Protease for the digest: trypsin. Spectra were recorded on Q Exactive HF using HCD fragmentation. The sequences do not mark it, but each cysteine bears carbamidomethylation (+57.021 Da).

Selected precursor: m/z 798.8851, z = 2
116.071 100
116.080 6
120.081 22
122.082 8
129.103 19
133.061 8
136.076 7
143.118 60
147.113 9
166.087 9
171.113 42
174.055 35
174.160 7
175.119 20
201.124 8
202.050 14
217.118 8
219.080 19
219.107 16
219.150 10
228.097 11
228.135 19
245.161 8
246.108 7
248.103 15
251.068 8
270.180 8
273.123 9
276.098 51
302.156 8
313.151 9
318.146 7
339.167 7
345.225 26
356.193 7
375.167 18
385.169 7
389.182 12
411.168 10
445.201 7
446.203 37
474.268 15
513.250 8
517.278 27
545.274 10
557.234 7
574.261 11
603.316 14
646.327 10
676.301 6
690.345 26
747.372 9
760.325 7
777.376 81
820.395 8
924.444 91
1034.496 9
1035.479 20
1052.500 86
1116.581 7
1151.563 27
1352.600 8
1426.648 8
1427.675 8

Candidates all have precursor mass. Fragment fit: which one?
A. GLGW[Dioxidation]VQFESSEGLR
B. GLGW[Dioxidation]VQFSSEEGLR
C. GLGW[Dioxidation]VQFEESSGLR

Chosen: B (GLGW[Dioxidation]VQFSSEEGLR).

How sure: probable, 90%
Marked peaks:
120.081  imm(F)
143.118  a2
171.113  b2
175.119  y1
228.135  b3
248.103  int GW[Dioxidation]-CO
276.098  int GW[Dioxidation]
318.146  int W[Dioxidation]V
345.225  y3
375.167  int GW[Dioxidation]V
389.182  int LGW[Dioxidation]
446.203  b4
474.268  y4
517.278  a5
545.274  b5
603.316  y5
690.345  y6
777.376  y7
820.395  b7
924.444  y8
1034.496  y9-H2O
1035.479  y9-NH3
1052.500  y9
1151.563  y10
1352.600  y11-NH3
1426.648  y12